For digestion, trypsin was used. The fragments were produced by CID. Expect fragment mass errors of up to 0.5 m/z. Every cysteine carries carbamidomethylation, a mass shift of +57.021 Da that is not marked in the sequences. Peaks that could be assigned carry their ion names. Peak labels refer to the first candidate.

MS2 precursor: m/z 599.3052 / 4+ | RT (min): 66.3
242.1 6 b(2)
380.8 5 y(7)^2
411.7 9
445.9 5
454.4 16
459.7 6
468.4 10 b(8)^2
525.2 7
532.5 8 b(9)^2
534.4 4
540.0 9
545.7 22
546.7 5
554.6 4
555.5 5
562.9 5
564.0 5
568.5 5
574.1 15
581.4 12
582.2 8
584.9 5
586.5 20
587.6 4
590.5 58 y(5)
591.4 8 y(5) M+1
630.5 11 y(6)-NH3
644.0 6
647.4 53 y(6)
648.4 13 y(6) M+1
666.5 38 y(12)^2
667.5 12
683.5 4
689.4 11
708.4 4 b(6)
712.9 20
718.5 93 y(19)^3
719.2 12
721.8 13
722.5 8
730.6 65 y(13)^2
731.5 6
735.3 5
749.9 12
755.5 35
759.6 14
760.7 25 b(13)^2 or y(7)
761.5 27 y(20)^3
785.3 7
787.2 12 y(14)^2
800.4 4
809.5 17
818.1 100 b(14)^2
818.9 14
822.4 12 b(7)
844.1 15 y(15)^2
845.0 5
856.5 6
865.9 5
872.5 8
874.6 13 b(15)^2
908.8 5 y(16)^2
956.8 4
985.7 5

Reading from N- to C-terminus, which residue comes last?
K = lysine.

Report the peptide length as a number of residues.
Peptide length = 21 residues.

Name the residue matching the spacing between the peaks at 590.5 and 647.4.
The step is 56.9; glycine (G) has residue mass 57.0 and matches it.

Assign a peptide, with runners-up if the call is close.
  LQSHIENLQNRGEDIGNEISK (99%)

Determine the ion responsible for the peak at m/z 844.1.
The peak at m/z 844.1 comes from y(15)^2, that is, the last 15 residues (NLQNRGEDIGNEISK), charge 2+.

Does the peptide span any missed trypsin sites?
Cleavage did not occur after R11; the total is 1.